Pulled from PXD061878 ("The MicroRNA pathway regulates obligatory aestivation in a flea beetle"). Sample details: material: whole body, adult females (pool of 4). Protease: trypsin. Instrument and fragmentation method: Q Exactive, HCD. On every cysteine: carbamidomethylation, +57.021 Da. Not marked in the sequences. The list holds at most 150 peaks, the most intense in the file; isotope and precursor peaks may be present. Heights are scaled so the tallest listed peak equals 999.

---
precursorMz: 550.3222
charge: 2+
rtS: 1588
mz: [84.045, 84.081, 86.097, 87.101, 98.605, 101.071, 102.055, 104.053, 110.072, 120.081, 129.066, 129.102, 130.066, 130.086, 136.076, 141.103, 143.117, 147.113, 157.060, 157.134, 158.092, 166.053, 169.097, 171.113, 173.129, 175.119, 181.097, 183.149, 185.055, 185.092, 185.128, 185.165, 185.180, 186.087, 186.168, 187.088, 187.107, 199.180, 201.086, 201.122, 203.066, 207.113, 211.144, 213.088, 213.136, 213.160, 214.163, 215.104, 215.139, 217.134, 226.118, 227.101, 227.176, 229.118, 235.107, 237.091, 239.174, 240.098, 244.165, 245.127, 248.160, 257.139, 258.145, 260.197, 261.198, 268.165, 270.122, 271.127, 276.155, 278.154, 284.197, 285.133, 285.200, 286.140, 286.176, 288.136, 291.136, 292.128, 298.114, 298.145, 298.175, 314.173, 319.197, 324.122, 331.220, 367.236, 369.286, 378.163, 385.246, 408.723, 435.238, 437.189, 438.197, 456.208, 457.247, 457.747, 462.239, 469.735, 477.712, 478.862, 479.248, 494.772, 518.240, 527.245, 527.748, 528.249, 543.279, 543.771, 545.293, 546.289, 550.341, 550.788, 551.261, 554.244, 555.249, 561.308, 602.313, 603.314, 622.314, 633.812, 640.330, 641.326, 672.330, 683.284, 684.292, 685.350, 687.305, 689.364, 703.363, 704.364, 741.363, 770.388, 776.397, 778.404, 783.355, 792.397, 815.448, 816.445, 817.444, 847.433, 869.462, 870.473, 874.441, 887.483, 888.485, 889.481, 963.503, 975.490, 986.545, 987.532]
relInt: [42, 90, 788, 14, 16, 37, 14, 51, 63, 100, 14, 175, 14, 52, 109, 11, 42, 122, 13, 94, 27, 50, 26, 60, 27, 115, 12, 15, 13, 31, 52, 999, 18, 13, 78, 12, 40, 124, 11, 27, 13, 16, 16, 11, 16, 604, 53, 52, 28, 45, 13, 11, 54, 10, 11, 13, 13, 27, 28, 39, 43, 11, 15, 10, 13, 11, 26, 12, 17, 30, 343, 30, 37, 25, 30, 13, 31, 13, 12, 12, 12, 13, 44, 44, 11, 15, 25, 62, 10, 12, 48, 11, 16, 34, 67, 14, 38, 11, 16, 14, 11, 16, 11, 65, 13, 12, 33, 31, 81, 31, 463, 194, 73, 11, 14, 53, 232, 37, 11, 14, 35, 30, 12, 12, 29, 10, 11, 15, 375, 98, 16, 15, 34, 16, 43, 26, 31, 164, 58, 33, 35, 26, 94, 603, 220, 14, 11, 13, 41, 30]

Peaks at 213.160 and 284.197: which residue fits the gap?
A difference of 71.037 is observed; it matches alanine (A), residue mass 71.037.

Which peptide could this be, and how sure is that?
{"IVALTGPEATK": "high"}

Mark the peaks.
{"84.045": "imm. E-H2O", "84.081": "imm. K-NH3", "86.097": "imm. L/I", "87.101": "imm. L/I 13C", "102.055": "imm. E", "129.102": "y1-H2O", "130.086": "y1-NH3", "143.117": "internal VA-CO", "147.113": "y1", "157.134": "internal AL-CO", "171.113": "internal VA", "185.128": "internal AL", "185.165": "a2", "186.168": "a2 13C", "201.086": "internal EA", "213.160": "b2", "214.163": "b2 13C", "215.139": "internal LT", "227.101": "internal PE", "248.160": "y2", "268.165": "internal ALT-H2O", "284.197": "b3", "285.200": "b3 13C", "286.176": "internal ALT", "319.197": "y3", "385.246": "internal VALT", "408.723": "y8++", "435.238": "y9-H2O++", "545.293": "y5", "602.313": "y6", "603.314": "y6 13C", "685.350": "y7-H2O", "703.363": "y7", "704.364": "y7 13C", "816.445": "y8", "817.444": "y8 13C", "887.483": "y9", "888.485": "y9 13C", "889.481": "y9 13C2", "986.545": "y10"}

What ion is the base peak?
The ion observed at m/z 185.165 is a2. It represents the first 2 residues (IV), charge 1+, minus CO.

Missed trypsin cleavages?
Zero missed sites.